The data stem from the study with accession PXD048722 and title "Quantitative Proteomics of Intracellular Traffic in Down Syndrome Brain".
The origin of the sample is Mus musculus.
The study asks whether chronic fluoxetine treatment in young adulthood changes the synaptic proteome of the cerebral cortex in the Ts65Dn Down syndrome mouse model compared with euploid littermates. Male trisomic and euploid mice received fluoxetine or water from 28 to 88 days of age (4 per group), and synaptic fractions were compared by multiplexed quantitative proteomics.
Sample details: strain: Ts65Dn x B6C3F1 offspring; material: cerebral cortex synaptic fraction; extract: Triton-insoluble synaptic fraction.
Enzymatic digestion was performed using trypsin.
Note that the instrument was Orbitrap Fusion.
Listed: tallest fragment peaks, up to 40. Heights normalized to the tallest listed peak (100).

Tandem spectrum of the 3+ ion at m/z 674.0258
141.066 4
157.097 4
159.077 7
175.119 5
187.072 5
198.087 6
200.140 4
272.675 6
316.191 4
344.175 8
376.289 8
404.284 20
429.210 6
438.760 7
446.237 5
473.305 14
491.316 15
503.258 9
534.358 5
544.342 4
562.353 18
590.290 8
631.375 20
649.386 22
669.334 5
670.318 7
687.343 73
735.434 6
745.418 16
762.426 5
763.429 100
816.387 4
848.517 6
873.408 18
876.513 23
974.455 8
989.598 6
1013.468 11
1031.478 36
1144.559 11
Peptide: (tmtpro)-VSASNILGTGEPSGPSSR (prob. 99%)
Modified residues: a TMTpro tag on the N-terminus
Theoretical neutral mass: 2019.0557 Da
Bond coverage: 15 of 17
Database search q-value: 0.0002
Source protein: Contactin-2 (Cntn2, Q61330)
Taxon: Mus musculus
Order taken from the database: P15-S17
Ions assigned:
141.066 4 int SA-H2O
157.097 4 ?
159.077 7 int SA
175.119 5 y1
187.072 5 int GE
198.087 6 ?
200.140 4 ?
272.675 6 ?
316.191 4 ?
344.175 8 y7²⁺
376.289 8 a1
404.284 20 b1
429.210 6 y4-NH3
438.760 7 ?
446.237 5 y4
473.305 14 b2-H2O
491.316 15 b2
503.258 9 y5
534.358 5 a3
544.342 4 b3-H2O
562.353 18 b3
590.290 8 y6
631.375 20 b4-H2O
649.386 22 b4
669.334 5 y7-H2O
670.318 7 y7-NH3
687.343 73 y7
735.434 6 a5
745.418 16 b5-H2O
762.426 5 ?
763.429 100 b5
816.387 4 y8
848.517 6 a6
873.408 18 y9
876.513 23 b6
974.455 8 y10
989.598 6 b7
1013.468 11 y11-H2O
1031.478 36 y11
1144.559 11 y12